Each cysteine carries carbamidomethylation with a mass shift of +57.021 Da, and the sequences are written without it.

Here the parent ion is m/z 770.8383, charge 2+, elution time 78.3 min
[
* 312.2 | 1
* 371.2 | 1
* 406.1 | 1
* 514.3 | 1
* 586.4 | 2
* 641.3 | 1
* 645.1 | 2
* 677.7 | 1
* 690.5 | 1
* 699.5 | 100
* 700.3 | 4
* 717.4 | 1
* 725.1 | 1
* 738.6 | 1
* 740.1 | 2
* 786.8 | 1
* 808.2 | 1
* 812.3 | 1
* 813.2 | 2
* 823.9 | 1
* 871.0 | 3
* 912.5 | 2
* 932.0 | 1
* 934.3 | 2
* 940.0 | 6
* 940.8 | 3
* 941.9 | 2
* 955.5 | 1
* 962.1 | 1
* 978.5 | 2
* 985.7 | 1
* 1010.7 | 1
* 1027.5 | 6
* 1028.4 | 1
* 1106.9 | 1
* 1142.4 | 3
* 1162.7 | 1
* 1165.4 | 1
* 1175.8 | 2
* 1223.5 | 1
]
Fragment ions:
y8: 1027.5
y9 +D: 1142.4
y11++ +VR: 699.5
y8 13C: 1028.4
Proposed peptides:
1. (+27.99)-DVRDYFMPCPGR (highly likely, 85%)
PTMs: formylation on the N-terminus
Molecular formula: C66H97N19O20S2
Calculated mass: 1539.6599 Da
Share of listed intensity explained: 65%
Cleavages seen: 3 of 11
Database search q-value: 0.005
Protein match: Hemopexin (HPX, P02790)
Position in protein: 223-234
Taxon: Homo sapiens
Measured neutral mass: 1539.662 Da
Residues whose order the peaks leave open: V2-R3, Y5-R12

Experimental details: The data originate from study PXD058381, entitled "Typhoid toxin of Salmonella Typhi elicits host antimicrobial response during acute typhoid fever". The sample is from Homo sapiens. The sample: material: blood plasma, immunodepleted of 14 abundant proteins. For digestion, trypsin was used. Tandem mass spectra were obtained on LTQ Orbitrap Elite by means of CID fragmentation. Fragment tolerance: 0.5 m/z.